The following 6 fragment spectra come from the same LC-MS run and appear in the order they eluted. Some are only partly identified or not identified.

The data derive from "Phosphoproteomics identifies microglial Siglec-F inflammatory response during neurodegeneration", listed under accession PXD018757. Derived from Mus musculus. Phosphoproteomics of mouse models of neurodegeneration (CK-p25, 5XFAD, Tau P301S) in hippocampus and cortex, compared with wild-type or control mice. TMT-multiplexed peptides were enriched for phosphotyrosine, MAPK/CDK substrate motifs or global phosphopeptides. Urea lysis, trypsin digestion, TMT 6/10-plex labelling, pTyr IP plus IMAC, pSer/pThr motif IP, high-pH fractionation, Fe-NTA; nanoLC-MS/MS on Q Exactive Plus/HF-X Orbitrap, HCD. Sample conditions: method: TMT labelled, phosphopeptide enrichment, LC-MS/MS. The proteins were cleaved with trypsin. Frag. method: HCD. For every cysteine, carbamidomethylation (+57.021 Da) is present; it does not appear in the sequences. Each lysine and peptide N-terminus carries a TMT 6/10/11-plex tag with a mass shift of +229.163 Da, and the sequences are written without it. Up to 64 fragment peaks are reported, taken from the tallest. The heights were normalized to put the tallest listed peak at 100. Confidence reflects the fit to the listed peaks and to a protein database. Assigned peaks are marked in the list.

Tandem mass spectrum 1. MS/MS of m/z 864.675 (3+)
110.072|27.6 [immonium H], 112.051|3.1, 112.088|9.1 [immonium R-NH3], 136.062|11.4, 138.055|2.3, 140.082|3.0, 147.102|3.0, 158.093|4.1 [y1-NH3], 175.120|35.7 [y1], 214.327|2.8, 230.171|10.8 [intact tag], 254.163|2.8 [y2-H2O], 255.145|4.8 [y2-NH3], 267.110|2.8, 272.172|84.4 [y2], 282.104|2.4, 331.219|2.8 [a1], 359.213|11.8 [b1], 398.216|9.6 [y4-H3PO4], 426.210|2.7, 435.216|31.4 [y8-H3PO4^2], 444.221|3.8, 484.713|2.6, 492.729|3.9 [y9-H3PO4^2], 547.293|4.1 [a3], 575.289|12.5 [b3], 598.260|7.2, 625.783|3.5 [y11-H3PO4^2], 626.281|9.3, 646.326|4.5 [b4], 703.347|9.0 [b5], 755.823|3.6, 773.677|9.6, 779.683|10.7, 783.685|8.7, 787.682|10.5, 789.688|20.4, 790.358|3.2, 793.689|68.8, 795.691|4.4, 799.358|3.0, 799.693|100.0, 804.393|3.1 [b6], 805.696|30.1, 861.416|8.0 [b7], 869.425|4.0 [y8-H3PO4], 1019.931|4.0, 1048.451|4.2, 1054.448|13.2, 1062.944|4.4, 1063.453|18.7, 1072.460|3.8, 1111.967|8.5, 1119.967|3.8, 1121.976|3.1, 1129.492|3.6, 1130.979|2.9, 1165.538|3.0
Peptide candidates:
- ESEAGTGSS[+79.9663]EHEDGEREGS[+79.9663]PR, probability 50%
- ESEAGTGS[+79.9663]SEHEDGEREGS[+79.9663]PR, probability 45%

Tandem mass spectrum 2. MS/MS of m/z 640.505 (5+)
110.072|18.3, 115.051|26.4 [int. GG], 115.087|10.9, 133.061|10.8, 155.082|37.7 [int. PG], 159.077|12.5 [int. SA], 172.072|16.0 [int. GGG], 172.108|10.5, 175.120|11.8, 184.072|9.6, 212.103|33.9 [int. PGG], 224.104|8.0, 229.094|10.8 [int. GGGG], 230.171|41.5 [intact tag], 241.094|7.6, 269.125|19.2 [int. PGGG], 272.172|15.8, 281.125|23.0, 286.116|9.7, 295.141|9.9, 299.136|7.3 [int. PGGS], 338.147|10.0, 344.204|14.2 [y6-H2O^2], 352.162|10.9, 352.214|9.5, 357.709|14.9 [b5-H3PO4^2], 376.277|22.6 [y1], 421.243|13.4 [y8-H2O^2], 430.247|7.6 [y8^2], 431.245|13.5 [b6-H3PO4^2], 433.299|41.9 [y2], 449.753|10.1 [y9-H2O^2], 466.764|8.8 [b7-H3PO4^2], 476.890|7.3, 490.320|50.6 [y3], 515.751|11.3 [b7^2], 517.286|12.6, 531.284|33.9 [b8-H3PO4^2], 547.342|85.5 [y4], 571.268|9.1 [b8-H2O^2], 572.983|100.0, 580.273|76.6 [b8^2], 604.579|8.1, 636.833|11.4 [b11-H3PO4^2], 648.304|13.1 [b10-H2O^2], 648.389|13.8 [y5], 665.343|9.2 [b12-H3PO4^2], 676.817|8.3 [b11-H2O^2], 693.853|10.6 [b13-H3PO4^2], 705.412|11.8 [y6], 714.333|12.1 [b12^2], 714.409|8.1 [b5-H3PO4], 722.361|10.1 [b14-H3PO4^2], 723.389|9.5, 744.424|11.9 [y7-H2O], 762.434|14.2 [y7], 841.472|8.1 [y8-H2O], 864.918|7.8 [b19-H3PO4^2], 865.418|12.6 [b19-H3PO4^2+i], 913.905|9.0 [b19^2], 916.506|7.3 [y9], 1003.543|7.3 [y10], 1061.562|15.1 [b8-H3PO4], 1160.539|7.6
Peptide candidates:
- ARTSS[+79.9663]FAEPGGGGGGGGGGPGGSASGPGGTGGGK, probability 50%
- ARTS[+79.9663]SFAEPGGGGGGGGGGPGGSASGPGGTGGGK, probability 35%
- ART[+79.9663]SSFAEPGGGGGGGGGGPGGSASGPGGTGGGK, probability 10%

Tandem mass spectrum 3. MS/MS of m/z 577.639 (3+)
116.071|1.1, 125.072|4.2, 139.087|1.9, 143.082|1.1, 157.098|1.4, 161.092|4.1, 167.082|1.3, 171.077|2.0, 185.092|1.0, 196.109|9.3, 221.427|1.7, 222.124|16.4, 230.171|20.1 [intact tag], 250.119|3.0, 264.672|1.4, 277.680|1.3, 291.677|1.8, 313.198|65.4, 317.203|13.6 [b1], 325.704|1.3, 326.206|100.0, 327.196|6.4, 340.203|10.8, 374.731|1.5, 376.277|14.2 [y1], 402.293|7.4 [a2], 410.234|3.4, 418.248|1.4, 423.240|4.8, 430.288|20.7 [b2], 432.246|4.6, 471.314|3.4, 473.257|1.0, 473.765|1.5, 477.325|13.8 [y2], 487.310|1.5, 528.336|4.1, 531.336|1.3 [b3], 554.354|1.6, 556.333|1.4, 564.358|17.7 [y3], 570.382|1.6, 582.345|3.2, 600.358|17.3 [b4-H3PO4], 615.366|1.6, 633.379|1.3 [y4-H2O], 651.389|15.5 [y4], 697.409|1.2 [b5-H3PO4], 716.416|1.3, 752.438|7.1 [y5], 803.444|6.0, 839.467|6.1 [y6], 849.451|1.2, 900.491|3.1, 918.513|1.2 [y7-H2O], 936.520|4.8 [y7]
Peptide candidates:
- SITS[+79.9663]PPSTSSTK, probability 98%

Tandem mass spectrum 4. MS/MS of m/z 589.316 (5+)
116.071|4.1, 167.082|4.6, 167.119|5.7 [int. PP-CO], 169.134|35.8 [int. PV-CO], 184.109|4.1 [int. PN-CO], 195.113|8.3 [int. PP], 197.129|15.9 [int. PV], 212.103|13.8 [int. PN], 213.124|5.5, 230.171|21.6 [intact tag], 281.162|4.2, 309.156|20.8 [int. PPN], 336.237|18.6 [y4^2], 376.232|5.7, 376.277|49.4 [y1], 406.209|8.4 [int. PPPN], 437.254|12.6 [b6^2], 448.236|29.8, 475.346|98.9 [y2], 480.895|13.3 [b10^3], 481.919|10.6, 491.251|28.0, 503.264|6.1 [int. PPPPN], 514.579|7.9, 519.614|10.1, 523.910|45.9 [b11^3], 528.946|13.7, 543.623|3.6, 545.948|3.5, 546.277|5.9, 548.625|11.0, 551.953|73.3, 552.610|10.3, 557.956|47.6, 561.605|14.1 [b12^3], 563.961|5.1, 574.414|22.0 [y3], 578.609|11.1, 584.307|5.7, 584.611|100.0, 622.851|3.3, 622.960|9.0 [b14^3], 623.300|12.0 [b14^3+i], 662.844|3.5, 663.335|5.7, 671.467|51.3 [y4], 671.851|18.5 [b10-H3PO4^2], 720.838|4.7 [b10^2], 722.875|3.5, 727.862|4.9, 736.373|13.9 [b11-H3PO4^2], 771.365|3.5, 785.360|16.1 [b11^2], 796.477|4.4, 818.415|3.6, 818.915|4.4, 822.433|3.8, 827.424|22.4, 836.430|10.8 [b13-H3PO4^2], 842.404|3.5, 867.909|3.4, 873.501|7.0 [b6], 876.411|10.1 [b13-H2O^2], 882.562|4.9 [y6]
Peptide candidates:
- TGIRTDS[+79.9663]REDEISPPPPNPVVK, probability 98%

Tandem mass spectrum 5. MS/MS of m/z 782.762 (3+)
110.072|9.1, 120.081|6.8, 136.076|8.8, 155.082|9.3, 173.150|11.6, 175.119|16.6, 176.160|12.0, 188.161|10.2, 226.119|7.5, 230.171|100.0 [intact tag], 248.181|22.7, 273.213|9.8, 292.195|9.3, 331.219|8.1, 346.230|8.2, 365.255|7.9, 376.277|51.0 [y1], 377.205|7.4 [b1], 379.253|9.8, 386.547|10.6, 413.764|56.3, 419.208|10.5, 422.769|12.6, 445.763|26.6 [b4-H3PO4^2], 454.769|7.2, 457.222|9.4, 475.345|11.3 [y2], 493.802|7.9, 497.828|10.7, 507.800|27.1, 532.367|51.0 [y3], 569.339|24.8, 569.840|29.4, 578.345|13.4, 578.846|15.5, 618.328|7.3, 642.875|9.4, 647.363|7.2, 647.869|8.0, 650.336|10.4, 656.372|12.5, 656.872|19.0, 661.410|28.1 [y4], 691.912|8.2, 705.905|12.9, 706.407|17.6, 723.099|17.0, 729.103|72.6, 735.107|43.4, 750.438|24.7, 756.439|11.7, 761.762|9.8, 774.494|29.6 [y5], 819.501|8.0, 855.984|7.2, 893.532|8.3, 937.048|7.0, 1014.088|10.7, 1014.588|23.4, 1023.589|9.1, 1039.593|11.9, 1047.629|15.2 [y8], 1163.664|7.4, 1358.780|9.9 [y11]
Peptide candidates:
- M[+15.9949]SKS[+79.9663]PVDSSVLEGVK, probability 85%
- M[+15.9949]S[+79.9663]KSPVDSSVLEGVK, probability 15%

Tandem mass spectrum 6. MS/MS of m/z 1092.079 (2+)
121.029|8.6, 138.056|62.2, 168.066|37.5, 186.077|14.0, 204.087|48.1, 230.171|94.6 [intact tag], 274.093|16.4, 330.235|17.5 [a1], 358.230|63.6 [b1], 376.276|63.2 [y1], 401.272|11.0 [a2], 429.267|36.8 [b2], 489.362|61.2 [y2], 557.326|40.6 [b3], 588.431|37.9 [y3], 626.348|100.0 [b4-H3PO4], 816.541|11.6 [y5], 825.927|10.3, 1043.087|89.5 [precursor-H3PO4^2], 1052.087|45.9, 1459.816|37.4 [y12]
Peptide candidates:
- QAQS[+79.9663]PSGVSSEVEVLK, probability 98%